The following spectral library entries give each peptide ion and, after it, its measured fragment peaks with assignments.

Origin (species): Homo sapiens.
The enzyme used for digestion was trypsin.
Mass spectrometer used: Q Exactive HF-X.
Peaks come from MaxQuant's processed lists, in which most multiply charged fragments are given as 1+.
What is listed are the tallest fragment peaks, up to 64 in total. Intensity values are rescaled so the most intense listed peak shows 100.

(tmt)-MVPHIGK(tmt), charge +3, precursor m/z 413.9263
110.072  26% <imm(H)>
120.081  3%
136.076  13%
173.150  3%
175.119  3%
175.157  1%
176.160  2%
186.153  1%
207.088  1%
207.125  2%
214.833  2%
225.099  1%
230.171  33% <cleaved tag>
235.120  3%
248.181  2%
273.213  23%
300.224  2%
301.208  100%
315.260  3%
329.240  1%
333.216  3% <a1>
343.255  8%
359.212  2%
361.212  14% <b1>
367.230  4%
370.302  1%
376.277  24% <y1>
386.297  26%
400.203  1%
432.285  5% <a2>
433.298  30% <y2>
434.211  2%
434.713  2%
443.718  1%
459.313  1%
460.280  52% <b2>
473.256  2%
489.361  6%
498.270  3%
500.264  1%
515.267  2%
546.383  14% <y3>
557.333  4% <b3>
579.266  3%
650.402  2%
661.335  2%
662.336  5%
666.398  9% <a4>
683.442  2% <y4>
694.393  6% <b4>
771.400  5%
800.397  2%
858.433  1%
869.419  4%
887.428  2%
Probability correct: 0.99

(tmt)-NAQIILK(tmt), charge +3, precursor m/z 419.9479
101.071  3% <imm(Q)>
110.071  6%
120.081  2%
136.076  2%
171.138  5%
173.150  2%
175.119  4%
176.160  1%
185.618  1%
186.153  1%
188.160  1%
197.129  1%
199.181  4% <int. II-28>
200.104  1% <int. AQ>
216.643  1%
227.103  2%
227.176  1% <int. II>
230.171  25% <cleaved tag>
247.197  1%
248.181  3%
312.179  3%
315.260  1%
316.219  2% <a1>
331.255  2%
343.255  1%
344.214  19% <b1>
359.250  1% <y1-17>
376.276  55% <y1>
386.261  1%
387.256  9% <a2>
412.276  1%
415.251  36% <b2>
432.277  33%
489.361  74% <y2>
515.315  16% <a3>
526.283  2% <b3-17>
543.310  100% <b3>
602.445  15% <y3>
611.373  5%
628.399  9% <a4>
639.367  2% <b4-17>
656.394  22% <b4>
715.530  2% <y4>
769.479  2% <b5>
Probability correct: 0.99

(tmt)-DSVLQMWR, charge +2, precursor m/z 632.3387
101.071  13% <imm(Q)>
104.053  9% <imm(M)>
110.072  40%
112.087  9% <imm(R-17)>
115.087  4%
116.071  8%
120.081  20%
136.076  13%
141.066  4%
158.093  20% <y1-17>
159.092  51% <imm(W)>
169.061  10%
173.150  6%
175.119  72% <y1>
176.160  5%
183.113  6%
186.088  18%
186.154  8%
188.160  8%
229.130  5%
230.171  100% <cleaved tag>
242.151  9%
248.182  12%
253.094  7%
273.213  14%
290.133  7%
299.153  7%
301.209  14%
327.146  7%
329.239  4%
344.173  15% <y2-17>
345.198  14% <b1>
361.199  5% <y2>
376.277  18%
377.240  4%
432.230  17% <b2>
473.330  16%
475.214  6% <y3-17>
503.304  10% <a3>
529.320  15%
531.299  33% <b3>
614.387  5%
620.299  4% <y4>
644.383  31% <b4>
659.364  5%
661.410  5%
676.389  9%
733.384  6% <y5>
735.417  16%
744.447  6% <a5>
747.426  11%
758.433  8%
772.443  35% <b5>
818.463  7%
832.452  4% <y6>
850.446  4%
887.487  4%
903.483  7% <b6>
905.497  6%
919.485  25% <y7>
1010.521  7%
1106.540  31%
1109.545  11%
1263.676  44% <precursor>
Probability correct: 0.99

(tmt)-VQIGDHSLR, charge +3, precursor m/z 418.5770
101.071  6% <imm(Q)>
102.055  2%
110.071  100% <imm(H)>
112.087  4% <imm(R-17)>
115.087  2%
116.071  3%
120.081  5%
136.076  4%
158.093  8% <y1-17>
173.129  6% <int. SL-28>
175.119  36% <y1>
178.134  3%
197.129  3%
201.124  3% <int. SL>
215.155  4%
223.156  13%
225.099  7% <int. HS>
229.153  3%
230.171  37% <cleaved tag>
242.150  3% <int. QI>
247.646  4% <y4-18^2>
248.181  7%
251.151  8%
253.094  4% <int. DH>
288.204  6% <y2>
290.172  5%
301.208  5%
301.244  13% <a1>
310.115  3% <int. GDH>
329.239  43% <b1>
345.225  2%
346.266  21%
358.209  2% <y3-17>
361.199  2%
375.236  34% <y3>
376.276  7%
379.136  3%
397.147  3% <int. GDHS>
400.277  4%
414.290  2%
429.303  6% <a2>
442.279  13%
457.298  60% <b2>
473.293  2%
474.297  3%
499.272  9%
512.295  40% <y4>
525.361  3%
529.319  3%
530.323  5%
570.383  3% <b3>
586.371  14%
591.352  3%
592.285  4%
627.323  5% <y5>
627.404  4% <b4>
666.334  2% <y6-18>
681.385  3%
684.344  18% <y6>
699.453  10%
742.431  12% <b5>
1035.592  4%
1253.716  4% <precursor>
1254.252  13%
Probability correct: 0.99

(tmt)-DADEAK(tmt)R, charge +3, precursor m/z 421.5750
102.055  14% <imm(E)>
110.072  21%
112.087  10% <imm(R-17)>
115.087  5%
115.210  2%
116.071  5%
136.076  6%
157.126  4%
158.093  15% <y1-17>
173.150  3%
175.119  51% <y1>
214.870  28%
229.167  2%
230.171  65% <cleaved tag>
247.197  2%
248.182  4%
273.213  4%
330.271  4%
340.929  2%
342.921  2%
345.198  14% <b1>
349.214  2%
357.727  8% <y4-18^2>
358.218  2% <y4-17^2>
376.277  4%
388.241  3% <a2>
399.792  4%
412.854  2%
416.235  12% <b2>
429.303  3% <int. AK(tmt)>
439.845  11%
459.278  4%
465.750  5%
472.343  2%
487.272  2%
515.351  10% <y2-17>
530.806  8%
531.263  70% <b3>
532.101  2%
544.781  4%
545.307  3%
550.336  3%
567.295  2%
568.801  2%
577.343  2%
578.341  3%
586.391  3% <y3-17>
603.416  31% <y3>
660.305  17% <b4>
731.340  5% <b5>
732.458  75% <y4>
748.368  8%
764.406  3%
918.521  30% <y6>
937.299  2%
946.454  2%
948.459  8%
952.484  6%
954.476  2%
1033.551  12%
1090.570  8%
1105.587  100%
1183.537  2%
1262.714  95% <precursor>
Probability correct: 0.99